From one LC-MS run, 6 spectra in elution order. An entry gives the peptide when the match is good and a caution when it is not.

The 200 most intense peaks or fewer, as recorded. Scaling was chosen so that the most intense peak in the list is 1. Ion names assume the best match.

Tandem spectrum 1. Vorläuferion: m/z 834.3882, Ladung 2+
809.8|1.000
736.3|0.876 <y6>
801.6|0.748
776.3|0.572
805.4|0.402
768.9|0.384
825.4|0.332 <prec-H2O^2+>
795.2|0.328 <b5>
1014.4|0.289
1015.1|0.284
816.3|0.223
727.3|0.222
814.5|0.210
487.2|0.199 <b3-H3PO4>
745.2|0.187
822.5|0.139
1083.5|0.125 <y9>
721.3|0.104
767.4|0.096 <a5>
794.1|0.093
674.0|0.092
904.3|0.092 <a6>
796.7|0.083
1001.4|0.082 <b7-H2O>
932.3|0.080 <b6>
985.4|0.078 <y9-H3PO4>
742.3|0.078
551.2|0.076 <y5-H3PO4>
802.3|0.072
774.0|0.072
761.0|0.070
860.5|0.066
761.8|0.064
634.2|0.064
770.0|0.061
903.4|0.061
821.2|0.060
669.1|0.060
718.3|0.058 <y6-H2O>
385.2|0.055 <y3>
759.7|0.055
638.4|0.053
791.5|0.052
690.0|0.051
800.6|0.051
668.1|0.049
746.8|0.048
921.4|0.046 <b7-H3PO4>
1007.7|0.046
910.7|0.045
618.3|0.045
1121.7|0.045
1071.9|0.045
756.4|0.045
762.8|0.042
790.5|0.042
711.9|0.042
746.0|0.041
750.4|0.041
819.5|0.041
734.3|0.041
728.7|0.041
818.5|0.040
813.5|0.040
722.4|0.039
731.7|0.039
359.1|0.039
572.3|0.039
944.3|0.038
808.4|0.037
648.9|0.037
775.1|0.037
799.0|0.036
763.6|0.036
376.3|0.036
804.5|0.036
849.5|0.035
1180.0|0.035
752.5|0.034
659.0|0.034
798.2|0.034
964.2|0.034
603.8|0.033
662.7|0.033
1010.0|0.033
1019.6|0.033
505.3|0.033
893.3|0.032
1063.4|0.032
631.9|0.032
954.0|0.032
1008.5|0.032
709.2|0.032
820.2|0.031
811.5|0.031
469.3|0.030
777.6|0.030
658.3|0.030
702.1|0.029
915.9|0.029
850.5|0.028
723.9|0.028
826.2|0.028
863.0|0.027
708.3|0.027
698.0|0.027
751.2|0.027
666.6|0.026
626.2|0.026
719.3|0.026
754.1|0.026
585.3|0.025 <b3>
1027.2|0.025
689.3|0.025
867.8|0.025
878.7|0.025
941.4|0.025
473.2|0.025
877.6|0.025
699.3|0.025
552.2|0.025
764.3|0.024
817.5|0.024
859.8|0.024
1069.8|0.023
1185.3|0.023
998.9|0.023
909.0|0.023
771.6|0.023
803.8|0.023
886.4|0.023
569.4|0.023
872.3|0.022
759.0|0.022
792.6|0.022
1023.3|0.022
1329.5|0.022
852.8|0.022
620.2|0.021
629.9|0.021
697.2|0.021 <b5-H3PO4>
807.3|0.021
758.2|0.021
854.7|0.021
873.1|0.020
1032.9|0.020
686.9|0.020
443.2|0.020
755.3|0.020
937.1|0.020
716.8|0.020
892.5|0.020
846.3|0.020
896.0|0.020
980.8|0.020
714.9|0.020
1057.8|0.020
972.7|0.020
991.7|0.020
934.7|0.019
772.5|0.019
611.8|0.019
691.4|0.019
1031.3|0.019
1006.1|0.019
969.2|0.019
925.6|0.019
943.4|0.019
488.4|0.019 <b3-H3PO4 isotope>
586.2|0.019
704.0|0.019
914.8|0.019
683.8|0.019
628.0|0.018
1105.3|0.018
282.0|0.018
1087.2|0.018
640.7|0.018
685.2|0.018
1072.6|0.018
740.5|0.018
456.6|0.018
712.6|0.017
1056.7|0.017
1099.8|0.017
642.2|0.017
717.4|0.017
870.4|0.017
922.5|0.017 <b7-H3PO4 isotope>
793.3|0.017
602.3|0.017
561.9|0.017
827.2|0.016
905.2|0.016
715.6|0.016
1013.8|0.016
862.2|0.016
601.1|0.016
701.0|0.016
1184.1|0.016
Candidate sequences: {"[TMT6plex]-SST[Phospho]PLHSPS[Phospho]PIR": "favoured, 70%", "[TMT6plex]-S[Phospho]STPLHSPS[Phospho]PIR": "outside chance, 15%", "[TMT6plex]-SS[Phospho]TPLHSPS[Phospho]PIR": "outside chance, 10%"}

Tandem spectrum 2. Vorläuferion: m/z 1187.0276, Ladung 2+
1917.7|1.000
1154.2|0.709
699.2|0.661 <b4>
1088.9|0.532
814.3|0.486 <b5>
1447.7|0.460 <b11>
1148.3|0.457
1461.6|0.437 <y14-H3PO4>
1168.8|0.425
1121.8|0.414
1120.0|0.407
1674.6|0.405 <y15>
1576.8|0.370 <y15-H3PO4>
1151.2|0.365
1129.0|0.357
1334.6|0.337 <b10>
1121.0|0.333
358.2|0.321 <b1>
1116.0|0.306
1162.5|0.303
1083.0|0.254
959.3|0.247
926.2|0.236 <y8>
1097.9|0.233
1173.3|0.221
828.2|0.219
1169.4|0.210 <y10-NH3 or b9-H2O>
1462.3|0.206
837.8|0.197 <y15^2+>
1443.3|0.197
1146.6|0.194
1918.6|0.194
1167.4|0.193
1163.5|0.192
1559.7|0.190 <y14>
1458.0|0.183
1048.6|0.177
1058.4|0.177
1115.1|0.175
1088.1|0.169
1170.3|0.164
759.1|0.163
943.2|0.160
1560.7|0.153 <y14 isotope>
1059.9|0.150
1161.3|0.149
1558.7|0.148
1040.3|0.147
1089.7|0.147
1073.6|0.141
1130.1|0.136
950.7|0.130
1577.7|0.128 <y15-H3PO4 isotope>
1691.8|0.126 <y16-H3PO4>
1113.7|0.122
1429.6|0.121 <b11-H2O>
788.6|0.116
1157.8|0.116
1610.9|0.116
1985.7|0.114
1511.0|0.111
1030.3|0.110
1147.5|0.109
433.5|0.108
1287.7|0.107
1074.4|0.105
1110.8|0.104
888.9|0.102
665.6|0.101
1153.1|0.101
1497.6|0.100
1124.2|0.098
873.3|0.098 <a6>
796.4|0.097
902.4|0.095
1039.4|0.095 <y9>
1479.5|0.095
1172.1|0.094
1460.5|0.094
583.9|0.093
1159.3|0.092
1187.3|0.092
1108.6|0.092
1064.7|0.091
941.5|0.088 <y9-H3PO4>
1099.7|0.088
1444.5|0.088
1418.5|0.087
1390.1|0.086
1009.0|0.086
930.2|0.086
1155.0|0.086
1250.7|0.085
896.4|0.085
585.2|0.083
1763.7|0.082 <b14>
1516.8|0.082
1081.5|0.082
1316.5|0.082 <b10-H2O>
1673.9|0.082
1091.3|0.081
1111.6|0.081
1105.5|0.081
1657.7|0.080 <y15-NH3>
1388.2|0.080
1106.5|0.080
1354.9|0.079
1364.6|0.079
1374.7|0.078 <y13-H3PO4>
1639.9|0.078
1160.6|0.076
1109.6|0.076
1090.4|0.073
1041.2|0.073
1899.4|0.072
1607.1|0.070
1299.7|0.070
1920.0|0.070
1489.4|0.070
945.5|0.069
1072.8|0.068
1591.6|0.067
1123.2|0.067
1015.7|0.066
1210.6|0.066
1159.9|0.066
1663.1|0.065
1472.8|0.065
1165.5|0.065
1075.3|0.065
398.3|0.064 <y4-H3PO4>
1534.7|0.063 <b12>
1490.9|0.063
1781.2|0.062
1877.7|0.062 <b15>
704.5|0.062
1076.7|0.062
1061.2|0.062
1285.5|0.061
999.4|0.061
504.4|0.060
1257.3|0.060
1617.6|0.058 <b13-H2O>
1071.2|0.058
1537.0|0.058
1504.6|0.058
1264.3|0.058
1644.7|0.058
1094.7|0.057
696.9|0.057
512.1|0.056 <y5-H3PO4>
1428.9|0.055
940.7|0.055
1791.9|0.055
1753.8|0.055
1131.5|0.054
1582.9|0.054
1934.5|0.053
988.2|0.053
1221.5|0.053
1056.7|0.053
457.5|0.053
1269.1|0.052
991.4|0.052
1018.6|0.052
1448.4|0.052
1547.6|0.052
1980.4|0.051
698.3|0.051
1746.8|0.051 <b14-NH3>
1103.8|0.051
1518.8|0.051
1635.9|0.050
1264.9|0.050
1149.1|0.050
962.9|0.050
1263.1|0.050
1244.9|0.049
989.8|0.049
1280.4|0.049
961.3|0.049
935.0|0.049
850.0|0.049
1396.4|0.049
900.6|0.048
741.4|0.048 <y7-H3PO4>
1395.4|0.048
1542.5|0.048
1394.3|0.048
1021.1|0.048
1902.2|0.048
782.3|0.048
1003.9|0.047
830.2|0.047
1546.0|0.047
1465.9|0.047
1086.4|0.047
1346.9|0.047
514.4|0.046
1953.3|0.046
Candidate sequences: {"[TMT6plex]-QPEDDSSQAFISTQNGS[Phospho]PR": "uncertain, 50%", "[TMT6plex]-QPEDDSSQAFIS[Phospho]TQNGSPR": "outside chance, 30%", "[TMT6plex]-QPEDDSSQAFIST[Phospho]QNGSPR": "outside chance, 5%"}

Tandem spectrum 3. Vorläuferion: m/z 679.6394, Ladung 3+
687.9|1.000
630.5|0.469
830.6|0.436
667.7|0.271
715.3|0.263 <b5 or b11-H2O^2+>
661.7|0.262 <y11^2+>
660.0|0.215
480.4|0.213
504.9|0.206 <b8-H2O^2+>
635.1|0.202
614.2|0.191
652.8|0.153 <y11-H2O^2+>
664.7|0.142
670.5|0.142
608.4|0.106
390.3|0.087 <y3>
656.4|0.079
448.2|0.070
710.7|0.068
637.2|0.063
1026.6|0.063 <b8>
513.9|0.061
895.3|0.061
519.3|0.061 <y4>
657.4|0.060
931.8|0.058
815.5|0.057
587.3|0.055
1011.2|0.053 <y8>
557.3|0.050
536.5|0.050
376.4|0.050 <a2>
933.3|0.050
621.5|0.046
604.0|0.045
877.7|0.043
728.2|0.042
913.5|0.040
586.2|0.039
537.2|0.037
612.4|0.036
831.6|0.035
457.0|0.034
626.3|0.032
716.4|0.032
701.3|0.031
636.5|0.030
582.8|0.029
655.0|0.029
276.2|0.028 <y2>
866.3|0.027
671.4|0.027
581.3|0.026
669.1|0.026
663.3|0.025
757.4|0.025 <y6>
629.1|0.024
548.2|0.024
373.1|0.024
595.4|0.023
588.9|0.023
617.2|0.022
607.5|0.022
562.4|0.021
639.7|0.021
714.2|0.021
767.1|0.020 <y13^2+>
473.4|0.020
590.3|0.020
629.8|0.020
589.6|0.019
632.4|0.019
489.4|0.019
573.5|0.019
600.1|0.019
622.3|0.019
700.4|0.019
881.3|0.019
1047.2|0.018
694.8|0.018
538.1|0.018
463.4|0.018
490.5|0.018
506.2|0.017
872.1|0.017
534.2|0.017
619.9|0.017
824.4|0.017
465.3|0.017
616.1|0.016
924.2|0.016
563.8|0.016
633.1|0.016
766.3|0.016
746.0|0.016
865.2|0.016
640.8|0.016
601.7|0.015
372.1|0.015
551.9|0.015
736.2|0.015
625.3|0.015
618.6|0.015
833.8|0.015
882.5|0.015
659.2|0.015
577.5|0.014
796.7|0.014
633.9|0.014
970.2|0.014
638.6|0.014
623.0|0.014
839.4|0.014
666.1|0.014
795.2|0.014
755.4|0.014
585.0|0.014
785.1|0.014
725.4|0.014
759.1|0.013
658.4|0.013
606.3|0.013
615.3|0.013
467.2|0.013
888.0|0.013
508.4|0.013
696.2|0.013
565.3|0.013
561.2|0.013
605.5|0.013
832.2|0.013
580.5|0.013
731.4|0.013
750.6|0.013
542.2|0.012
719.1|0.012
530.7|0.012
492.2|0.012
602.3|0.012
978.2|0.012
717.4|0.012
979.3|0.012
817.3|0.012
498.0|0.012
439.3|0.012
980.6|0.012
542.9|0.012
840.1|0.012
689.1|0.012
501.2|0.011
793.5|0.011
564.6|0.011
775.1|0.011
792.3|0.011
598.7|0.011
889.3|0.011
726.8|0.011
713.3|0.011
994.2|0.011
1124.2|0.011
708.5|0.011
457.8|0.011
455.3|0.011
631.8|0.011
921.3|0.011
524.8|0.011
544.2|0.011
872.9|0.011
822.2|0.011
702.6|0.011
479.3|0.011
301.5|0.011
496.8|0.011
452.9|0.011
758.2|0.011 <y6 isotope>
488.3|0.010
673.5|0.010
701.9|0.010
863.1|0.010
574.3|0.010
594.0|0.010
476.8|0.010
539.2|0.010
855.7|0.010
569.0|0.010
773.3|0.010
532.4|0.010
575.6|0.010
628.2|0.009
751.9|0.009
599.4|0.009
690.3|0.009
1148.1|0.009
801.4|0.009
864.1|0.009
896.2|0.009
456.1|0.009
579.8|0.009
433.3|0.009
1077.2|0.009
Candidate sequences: {"[TMT6plex]-SSTPLPTISS[Phospho]S[Phospho]AENTR": "favoured, 65%", "[TMT6plex]-SSTPLPTIS[Phospho]SS[Phospho]AENTR": "outside chance, 30%", "[TMT6plex]-SSTPLPTIS[Phospho]S[Phospho]SAENTR": "outside chance, 5%"}

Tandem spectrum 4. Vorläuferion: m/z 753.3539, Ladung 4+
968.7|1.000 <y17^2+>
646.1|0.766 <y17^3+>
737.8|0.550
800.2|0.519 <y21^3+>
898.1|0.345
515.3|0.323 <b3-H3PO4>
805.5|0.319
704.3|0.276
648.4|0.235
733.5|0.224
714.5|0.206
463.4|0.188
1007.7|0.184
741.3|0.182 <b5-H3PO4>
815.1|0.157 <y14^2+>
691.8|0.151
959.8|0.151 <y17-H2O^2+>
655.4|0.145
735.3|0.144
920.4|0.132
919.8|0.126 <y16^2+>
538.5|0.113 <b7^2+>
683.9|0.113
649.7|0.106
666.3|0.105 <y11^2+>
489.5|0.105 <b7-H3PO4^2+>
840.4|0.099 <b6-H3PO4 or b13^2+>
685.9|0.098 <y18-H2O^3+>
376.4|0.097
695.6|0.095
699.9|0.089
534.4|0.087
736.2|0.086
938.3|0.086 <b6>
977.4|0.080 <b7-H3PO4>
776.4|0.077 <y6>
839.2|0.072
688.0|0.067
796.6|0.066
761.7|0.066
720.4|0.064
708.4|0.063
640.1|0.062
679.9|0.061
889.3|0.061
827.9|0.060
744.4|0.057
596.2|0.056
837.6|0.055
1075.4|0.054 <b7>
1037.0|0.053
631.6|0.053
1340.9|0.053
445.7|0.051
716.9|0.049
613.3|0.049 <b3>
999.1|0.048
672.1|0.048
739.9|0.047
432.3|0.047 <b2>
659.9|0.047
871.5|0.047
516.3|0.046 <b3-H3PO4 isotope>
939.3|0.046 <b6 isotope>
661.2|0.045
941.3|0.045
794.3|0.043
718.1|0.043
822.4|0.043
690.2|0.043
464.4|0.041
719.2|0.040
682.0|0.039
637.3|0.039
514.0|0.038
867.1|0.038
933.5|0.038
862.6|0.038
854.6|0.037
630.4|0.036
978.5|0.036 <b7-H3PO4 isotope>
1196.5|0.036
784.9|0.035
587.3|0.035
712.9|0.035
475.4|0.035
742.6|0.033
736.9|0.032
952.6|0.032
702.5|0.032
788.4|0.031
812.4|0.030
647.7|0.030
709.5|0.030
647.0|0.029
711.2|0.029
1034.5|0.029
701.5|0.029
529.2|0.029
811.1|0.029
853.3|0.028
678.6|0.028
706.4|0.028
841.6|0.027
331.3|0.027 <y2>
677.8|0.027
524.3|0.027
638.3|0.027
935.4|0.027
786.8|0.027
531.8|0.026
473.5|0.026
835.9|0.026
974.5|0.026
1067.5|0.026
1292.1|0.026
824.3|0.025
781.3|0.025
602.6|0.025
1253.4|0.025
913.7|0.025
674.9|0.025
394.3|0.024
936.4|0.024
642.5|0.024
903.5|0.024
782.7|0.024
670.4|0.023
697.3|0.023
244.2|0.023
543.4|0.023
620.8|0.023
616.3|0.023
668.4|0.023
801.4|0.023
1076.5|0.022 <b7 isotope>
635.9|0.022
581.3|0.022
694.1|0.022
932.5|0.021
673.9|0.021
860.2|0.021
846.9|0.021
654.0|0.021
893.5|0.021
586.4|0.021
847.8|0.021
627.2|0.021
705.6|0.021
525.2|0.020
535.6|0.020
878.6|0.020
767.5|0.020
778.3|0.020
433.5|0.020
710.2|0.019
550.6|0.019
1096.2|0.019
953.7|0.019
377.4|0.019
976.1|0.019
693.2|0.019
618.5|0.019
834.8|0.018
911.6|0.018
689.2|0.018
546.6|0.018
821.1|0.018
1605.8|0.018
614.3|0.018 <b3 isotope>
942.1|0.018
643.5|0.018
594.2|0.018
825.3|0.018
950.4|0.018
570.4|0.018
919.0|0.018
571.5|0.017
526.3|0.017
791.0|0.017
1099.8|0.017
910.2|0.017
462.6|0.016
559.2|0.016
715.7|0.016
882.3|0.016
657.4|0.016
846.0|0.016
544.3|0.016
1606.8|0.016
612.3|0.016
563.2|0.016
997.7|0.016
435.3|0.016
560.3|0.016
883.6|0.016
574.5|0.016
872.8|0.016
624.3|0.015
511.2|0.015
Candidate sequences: {"[TMT6plex]-SDT[Phospho]PEVHPPLPISQSPENESNDRR": "probable, 90%", "[TMT6plex]-S[Phospho]DTPEVHPPLPISQSPENESNDRR": "outside chance, 10%"}
PTMs: a TMT 6/10/11-plex tag on the N-terminus and phosphorylation on T3
Precursor error: -5.5 ppm
Cleavages seen: 9 of 23
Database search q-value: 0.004
Order not shown by the fragments: S1-D2, P4-V6, P9-L10, P11-S13, Q14-N18, E19-D22

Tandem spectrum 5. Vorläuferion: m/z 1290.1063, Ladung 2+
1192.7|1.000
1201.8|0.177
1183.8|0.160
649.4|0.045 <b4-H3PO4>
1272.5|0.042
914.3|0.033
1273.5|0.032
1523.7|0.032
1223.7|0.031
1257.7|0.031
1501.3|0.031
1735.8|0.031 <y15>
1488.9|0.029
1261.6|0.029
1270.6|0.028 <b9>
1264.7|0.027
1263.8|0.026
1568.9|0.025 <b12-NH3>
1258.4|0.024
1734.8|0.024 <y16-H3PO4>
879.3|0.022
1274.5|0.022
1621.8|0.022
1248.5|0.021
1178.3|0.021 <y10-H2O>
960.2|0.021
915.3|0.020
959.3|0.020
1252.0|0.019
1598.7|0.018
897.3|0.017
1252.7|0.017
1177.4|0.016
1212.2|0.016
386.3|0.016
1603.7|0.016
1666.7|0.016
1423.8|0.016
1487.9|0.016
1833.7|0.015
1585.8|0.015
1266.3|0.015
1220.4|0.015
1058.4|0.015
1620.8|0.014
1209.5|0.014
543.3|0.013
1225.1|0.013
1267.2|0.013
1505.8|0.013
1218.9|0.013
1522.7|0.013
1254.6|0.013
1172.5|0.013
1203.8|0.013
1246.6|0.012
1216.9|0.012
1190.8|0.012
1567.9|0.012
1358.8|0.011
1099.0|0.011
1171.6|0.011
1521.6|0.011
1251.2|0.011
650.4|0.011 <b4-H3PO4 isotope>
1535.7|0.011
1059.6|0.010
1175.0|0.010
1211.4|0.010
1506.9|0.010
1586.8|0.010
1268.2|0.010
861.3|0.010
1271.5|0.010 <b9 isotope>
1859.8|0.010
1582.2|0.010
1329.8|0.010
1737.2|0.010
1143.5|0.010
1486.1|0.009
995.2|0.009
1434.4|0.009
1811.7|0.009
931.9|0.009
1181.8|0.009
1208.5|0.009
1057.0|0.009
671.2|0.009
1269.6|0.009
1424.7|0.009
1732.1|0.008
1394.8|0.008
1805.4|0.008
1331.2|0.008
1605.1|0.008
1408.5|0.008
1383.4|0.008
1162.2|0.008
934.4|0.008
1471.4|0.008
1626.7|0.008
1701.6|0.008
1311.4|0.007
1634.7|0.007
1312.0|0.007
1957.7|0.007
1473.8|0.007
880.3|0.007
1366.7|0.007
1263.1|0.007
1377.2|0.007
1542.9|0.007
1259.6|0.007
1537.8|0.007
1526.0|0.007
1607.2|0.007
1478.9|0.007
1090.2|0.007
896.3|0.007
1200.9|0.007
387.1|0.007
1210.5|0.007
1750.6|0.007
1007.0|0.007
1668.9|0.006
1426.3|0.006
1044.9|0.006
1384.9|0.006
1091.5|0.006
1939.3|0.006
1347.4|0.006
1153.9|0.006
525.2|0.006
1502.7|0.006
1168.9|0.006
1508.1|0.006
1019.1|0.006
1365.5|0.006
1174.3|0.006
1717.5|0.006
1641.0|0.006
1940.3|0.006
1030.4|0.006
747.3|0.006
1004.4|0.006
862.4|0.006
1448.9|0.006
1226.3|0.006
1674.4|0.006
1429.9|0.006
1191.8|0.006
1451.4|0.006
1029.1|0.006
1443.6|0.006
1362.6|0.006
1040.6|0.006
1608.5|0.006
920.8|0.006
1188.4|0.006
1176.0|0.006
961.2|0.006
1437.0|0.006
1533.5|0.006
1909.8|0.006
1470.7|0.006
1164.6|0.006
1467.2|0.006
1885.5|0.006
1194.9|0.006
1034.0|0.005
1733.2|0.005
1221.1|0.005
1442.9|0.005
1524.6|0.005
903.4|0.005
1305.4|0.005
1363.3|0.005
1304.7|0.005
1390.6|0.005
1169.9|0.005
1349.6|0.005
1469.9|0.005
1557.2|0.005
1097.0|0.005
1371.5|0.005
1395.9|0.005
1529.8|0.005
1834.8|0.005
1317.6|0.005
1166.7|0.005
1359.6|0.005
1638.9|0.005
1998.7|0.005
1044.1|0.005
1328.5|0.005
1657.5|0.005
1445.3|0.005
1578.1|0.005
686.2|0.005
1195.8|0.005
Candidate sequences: {"[TMT6plex]-RPPS[Phospho]PDVIVLSDNEQPSS[Phospho]PR": "uncertain, 60%", "[TMT6plex]-RPPS[Phospho]PDVIVLSDNEQPS[Phospho]SPR": "outside chance, 15%", "[TMT6plex]-RPPS[Phospho]PDVIVLS[Phospho]DNEQPSSPR": "outside chance, 15%"}

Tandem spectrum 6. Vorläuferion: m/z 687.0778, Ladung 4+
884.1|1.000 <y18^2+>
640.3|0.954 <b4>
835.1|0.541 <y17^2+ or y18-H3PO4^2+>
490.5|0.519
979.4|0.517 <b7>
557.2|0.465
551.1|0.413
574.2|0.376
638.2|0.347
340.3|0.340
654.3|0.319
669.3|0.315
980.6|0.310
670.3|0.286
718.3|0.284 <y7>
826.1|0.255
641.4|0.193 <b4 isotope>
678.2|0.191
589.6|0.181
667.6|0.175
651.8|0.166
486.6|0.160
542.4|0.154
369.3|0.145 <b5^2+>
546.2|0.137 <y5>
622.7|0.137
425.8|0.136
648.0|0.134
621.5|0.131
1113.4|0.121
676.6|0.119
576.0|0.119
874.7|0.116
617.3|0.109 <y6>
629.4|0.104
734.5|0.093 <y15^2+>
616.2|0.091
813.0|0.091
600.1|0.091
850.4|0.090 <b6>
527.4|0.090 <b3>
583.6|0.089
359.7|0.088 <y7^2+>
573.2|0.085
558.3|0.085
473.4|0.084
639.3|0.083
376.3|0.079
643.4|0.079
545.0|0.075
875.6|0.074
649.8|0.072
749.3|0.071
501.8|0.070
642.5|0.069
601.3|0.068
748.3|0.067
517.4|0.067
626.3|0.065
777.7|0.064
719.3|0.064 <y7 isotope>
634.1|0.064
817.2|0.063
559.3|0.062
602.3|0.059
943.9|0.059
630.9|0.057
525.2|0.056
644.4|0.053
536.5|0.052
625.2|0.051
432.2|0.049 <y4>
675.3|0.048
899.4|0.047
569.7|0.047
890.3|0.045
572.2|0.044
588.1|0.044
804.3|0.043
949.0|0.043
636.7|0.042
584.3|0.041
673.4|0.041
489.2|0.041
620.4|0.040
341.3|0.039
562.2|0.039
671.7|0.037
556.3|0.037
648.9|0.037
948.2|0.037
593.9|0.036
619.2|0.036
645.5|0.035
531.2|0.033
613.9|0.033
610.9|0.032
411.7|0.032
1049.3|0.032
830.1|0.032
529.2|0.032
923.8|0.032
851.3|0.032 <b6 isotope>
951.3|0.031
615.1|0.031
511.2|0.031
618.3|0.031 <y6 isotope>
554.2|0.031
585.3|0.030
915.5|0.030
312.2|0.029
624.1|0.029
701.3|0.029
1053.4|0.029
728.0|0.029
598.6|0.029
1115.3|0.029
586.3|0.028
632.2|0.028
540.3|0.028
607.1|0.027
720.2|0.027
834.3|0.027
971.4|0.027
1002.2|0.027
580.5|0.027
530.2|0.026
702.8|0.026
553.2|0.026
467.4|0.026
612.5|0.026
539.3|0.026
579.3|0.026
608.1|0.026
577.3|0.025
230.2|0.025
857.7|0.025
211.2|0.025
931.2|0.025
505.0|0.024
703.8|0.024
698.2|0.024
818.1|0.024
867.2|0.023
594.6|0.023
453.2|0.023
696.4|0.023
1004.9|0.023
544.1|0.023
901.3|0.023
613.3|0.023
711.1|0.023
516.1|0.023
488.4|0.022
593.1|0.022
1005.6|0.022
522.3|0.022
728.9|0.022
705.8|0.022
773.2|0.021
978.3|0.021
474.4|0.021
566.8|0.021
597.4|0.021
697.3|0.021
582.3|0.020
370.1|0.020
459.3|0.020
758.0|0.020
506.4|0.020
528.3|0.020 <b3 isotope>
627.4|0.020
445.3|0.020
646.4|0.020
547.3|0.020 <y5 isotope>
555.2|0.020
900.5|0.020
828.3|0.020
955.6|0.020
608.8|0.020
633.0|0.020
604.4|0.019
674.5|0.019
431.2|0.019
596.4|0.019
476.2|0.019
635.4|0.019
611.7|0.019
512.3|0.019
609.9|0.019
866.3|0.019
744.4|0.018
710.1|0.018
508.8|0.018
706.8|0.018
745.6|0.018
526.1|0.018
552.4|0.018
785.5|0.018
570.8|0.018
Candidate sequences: {"[TMT6plex]-EPALPLEPDSGGNTS[Phospho]PGVTANGEAR": "probable, 95%"}
PTMs: a TMT 6/10/11-plex tag on the N-terminus and phosphorylation on S15
Precursor error: -1.3 ppm
Cleavages seen: 10 of 24
Order not shown by the fragments: E1-A3, P8-S10, G11-V18, G22-R25

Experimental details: This sample is of Homo sapiens origin. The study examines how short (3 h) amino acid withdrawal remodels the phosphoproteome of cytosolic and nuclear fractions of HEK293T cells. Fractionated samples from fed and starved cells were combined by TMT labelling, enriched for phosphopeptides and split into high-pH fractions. Recorded for this sample: strain: HEK293T; material: cells; extract: phosphopeptide enrichment (Fe-NTA); fraction: 3. Digested with trypsin. MS2 spectra: CID, acquired on Orbitrap Fusion Lumos. Expect fragment mass errors of up to 0.5 m/z.